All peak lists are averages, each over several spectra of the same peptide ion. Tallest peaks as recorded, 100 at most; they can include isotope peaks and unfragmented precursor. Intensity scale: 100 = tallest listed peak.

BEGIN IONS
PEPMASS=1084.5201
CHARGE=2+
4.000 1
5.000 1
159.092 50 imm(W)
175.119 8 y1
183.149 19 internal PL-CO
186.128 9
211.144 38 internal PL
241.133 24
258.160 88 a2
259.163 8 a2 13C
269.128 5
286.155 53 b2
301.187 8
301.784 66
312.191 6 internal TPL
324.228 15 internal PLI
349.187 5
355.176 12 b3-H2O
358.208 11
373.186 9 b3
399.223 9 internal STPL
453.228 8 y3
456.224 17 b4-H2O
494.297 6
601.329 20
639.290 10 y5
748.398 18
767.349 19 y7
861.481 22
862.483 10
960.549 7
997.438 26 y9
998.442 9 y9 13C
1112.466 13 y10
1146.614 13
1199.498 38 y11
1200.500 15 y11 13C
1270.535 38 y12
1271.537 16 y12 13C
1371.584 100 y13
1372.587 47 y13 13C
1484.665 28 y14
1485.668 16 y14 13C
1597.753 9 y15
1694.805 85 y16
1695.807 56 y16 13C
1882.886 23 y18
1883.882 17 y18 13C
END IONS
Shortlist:
1) WVSTPLITASDTEGAGEMFR (confidence 0.99)
Theoretical neutral mass: 2167.0256 Da | Bonds covered: 14 of 19

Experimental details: The biological source of the sample is Escherichia coli. Fragmentation technique: HCD.